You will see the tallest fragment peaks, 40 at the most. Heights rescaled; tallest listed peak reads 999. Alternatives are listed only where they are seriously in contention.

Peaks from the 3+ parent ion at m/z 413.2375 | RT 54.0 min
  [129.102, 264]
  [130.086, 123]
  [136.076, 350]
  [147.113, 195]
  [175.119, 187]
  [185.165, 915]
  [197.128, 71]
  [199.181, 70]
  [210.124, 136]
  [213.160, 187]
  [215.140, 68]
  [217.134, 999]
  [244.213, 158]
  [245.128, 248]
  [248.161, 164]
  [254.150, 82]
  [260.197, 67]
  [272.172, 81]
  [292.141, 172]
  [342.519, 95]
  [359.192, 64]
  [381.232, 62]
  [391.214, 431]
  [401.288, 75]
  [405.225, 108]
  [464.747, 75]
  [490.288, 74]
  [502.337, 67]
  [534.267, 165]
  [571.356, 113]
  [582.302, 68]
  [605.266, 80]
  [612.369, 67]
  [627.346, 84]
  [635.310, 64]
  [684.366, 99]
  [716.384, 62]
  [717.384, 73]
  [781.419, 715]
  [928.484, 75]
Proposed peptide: VLPFPGHIETK (confident)
Chemical formula: C59H92N14O15
Calculated mass: 1236.6867 Da
Precursor error: +3.2 ppm
Intensity explained: 73%
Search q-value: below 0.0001
Fragment assignments: 129.102: y1-H2O; 130.086: y1-NH3; 147.113: y1; 185.165: a2; 213.160: b2; 217.134: int(PF-CO); 245.128: int(PF); 248.161: y2; 292.141: int(PGH); 342.519: y9^3+; 359.192: y3-H2O; 391.214: y7^2+; 405.225: int(PGHI); 464.747: y8^2+; 490.288: y4; 534.267: int(PGHIE); 627.346: y5; 635.310: int(PGHIET); 684.366: y6; 781.419: y7; 928.484: y8

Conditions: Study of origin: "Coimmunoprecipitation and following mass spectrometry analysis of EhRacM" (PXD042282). Derived from Entamoeba histolytica HM-1:IMSS. Recorded for this sample: strain: HM-1:IMSS; material: trophozoites; genotype: HA-EhRacM overexpression; treatment: DSP crosslinking; medium: BIS medium; extract: anti-HA co-immunoprecipitation eluate. Proteolysis: trypsin. MS/MS acquired on Orbitrap Fusion Lumos.